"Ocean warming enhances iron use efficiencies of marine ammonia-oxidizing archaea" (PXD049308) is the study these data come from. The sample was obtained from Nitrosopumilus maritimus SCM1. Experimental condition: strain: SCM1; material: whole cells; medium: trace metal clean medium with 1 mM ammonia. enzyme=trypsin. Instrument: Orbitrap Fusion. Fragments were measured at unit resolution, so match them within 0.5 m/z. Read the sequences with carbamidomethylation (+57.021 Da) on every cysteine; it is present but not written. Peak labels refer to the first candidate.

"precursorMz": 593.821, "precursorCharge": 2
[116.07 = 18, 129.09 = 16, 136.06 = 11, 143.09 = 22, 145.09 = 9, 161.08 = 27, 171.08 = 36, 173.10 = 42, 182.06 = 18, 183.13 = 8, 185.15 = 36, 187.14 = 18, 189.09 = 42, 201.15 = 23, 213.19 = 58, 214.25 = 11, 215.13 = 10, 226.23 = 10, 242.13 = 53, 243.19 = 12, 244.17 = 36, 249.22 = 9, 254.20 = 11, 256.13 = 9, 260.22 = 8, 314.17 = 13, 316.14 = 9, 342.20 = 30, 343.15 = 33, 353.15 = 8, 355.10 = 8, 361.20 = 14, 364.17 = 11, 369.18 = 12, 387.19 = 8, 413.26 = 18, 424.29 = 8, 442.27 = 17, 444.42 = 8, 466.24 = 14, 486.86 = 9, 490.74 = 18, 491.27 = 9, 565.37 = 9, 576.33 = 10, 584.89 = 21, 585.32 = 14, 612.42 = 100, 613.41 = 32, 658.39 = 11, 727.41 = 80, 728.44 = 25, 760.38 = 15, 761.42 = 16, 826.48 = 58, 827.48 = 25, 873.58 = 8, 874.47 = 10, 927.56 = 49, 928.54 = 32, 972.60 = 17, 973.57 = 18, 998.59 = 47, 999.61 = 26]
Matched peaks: y2 +PK 244.17, y4 +SL 444.42, y6 +PA 612.42, y7 +D 727.41, y7 2+ 364.17, y8 +V 826.48, y9 +T 927.56, y10 +A 998.59, b2 +ST 189.09, b3 +A 260.22, b4 +T 361.20, y1-H2O 129.09, y2-H2O 226.23, b2-H2O 171.08, b3-H2O 242.13, b4-H2O 343.15, b5-H2O 442.27, a2 161.08, precursor-H2O 2+ 584.89, y6 isotope 613.41, y7 isotope 728.44, y8 isotope 827.48, y9 isotope 928.54, y10 isotope 999.61
Call: STATVDPASLPK
Confidence in the match: near certain
Not ruled out: none
Mods: none | Bonds covered: 7 of 11 | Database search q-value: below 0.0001 | Protein's organism: Nitrosopumilus maritimus | Order not shown by the fragments: S1-T2, P7-A8, S9-L10, P11-K12